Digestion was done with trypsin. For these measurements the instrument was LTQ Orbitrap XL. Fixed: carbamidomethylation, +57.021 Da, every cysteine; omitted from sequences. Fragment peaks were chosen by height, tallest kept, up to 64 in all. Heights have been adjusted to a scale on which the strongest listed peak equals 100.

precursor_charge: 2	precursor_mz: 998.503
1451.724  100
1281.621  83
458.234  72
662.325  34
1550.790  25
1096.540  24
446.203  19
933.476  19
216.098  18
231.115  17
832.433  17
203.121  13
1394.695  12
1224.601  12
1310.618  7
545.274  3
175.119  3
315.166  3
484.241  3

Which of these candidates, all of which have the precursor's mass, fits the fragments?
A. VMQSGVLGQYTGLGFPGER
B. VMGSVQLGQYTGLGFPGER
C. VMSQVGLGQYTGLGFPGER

C, VMSQVGLGQYTGLGFPGER.

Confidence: 99%
Matched peaks:
- y1, 175.119
- a2, 203.121
- internal SQ, 216.098
- b2, 231.115
- internal SQV, 315.166
- b4, 446.203
- y4, 458.234
- b5, 545.274
- y6, 662.325
- y8, 832.433
- y9, 933.476
- y10, 1096.540
- y11, 1224.601
- y12, 1281.621
- y13, 1394.695
- y14, 1451.724
- y15, 1550.790